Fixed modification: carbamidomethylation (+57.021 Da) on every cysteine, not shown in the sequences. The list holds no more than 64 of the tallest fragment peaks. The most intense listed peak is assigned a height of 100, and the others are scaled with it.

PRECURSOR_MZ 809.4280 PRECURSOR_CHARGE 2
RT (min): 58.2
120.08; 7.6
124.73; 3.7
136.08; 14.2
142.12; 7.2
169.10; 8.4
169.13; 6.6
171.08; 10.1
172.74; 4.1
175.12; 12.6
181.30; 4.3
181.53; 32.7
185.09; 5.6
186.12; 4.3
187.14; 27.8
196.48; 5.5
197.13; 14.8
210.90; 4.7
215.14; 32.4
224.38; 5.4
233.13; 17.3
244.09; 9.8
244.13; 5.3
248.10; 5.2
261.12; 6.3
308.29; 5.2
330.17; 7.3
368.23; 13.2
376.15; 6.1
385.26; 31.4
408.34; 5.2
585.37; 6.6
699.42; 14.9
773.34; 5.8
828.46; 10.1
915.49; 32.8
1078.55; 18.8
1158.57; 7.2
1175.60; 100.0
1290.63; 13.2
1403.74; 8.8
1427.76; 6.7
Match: LTLDPYSENSIPLR
Confidence in the match: very strong
Molecular formula: C72H116N18O24
Theoretical neutral mass: 1616.8410 Da
Share of listed intensity explained: 74%
Cleavages seen: 10 of 13
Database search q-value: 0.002
From protein: Protein-glutamine gamma-glutamyltransferase 2 (Tgm2, P21981)
Residues: 531-544
Species: Mus musculus
Measured neutral mass: 1616.841 Da
Residues the ladder does not order: L1-T2, S10-I11, P12-L13
Assignments: 136.08 = imm Y, 175.12 = y1, 187.14 = a2, 197.13 = b2-H2O, 215.14 = b2, 233.13 = internal-PY-CO, 244.09 = internal-EN, 261.12 = internal-PY, 330.17 = internal-TLD, 368.23 = y3-NH3, 376.15 = internal-DPY, 385.26 = y3, 585.37 = y5, 699.42 = y6, 828.46 = y7, 915.49 = y8, 1078.55 = y9, 1158.57 = y10-NH3, 1175.60 = y10, 1290.63 = y11, 1403.74 = y12

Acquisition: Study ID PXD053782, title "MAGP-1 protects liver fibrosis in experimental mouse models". Taxon: Mus musculus. Conditions of this sample: material: liver extracellular matrix scaffold; genotype: wild type (Mfap2+/+ littermate); treatment: carbon tetrachloride (CCl4) injection; time: 8 weeks of CCl4; extract: decellularized insoluble matrix, in-solution digest. enzyme=trypsin. Measured on LTQ Orbitrap Elite (HCD).